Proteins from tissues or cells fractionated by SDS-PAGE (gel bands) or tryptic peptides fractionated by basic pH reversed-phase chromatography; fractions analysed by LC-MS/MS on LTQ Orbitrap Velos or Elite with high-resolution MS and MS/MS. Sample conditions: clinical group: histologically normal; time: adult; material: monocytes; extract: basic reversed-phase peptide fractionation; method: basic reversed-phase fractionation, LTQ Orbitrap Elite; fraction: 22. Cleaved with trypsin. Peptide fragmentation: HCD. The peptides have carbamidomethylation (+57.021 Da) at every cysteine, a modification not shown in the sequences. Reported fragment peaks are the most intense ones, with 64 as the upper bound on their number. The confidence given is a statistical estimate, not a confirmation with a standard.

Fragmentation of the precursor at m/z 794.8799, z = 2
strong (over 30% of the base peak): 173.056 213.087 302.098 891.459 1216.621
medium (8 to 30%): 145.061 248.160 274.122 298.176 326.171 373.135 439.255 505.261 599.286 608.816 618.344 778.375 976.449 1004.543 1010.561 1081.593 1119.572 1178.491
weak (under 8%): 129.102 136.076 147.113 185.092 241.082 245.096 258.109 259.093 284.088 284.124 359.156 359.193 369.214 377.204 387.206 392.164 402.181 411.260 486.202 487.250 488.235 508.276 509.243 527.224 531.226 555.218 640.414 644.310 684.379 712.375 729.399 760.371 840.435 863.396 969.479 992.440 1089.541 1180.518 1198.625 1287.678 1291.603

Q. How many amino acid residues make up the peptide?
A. Number of residues: 13.

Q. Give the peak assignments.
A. 147.113 (y1+ +K), 248.160 (y2+ +T), 377.204 (y3+ +E), 505.261 (y4+ +Q), 618.344 (y5+ +L), 778.375 (y6+ +C), 891.459 (y7+ +L), 1004.543 (y8+ +I), 1119.572 (y9+ +D), 1216.621 (y10+ +P), 608.816 (y10++), 173.056 (b1+ +[Carbamyl]-E), 302.098 (b2+ +E), 373.135 (b3+ +A), 129.102 (y1-H2O+), 359.193 (y3-H2O+), 487.250 (y4-H2O+), 488.235 (y4-NH3+), 760.371 (y6-H2O+), 284.088 (b2-H2O+), 145.061 (a1+), 185.092 (int PD-CO), 213.087 (int PD), 258.109 (int QE), 274.122 (int LC), 284.124 (int APD), 326.171 (int PDI), 359.156 (int QET), 387.206 (int ILC), 402.181 (int CLQ), 439.255 (int PDIL), 531.226 (int CLQE), 599.286 (int PDILC)

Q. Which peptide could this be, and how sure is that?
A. [Carbamyl]-EEAPDILCLQETK
ID confidence: secure
Other candidates: none in contention

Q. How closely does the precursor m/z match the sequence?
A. The calculated m/z equals 794.8798; accordingly, the error equals +0.1 ppm.

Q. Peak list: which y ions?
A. y1, y2, y3, y4, y5, y6, y7, y8, y9 and y10.